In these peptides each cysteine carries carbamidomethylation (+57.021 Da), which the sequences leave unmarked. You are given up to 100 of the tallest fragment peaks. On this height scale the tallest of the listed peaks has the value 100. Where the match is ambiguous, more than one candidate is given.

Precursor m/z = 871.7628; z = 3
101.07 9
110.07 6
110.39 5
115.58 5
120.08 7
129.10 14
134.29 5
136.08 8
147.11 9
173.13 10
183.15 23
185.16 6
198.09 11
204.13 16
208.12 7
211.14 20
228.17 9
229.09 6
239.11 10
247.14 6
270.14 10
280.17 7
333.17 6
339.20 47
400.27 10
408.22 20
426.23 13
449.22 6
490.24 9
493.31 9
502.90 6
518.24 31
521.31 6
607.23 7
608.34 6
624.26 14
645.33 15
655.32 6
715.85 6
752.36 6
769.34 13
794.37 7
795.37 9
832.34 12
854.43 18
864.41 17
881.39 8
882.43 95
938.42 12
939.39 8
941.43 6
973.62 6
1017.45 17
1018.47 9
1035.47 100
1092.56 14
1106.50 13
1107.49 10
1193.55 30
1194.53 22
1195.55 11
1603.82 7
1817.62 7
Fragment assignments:
imm Q 101.07
imm H 110.07
y1-H2O 129.10
y1 147.11
internal IP-CO 183.15
y2 204.13
internal IP 211.14
b2 239.11
internal PLQ 339.20
internal PLQS 426.23
b10++ 490.24
y10++ 518.24
y5-NH3 607.23
y5 624.26
b13-H2O++ 645.33
y15-H2O++ 752.36
b8 769.34
y7 794.37
a9 854.43
y8 881.39
b9 882.43
y9 938.42
y10 1035.47
b11 1092.56
y11 1106.50
Peptide call: THSGLTDGIPLQSISAPGSGIW(diox)SDGK
Est. probability: 0.85
Mods: dioxidation on W22 | Chemical formula: C112H177N31O41 | Precursor mass error: -2.0 ppm | Organism: Mus musculus | Precursor neutral mass: 2612.267 Da | Order taken from the database: T1-H2, S3-G8, Q12-S15, G20-I21, W22-D24

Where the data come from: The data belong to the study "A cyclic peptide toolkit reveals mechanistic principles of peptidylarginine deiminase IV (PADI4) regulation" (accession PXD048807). Species sampled: Mus musculus. Recorded for this sample: strain: E14 mouse embryonic stem cells; material: cell lysate; genotype: stable expression of human PADI4; extract: cyclic peptide pull-down. The digesting enzyme was trypsin. Note that the data were acquired on Q Exactive with HCD fragmentation.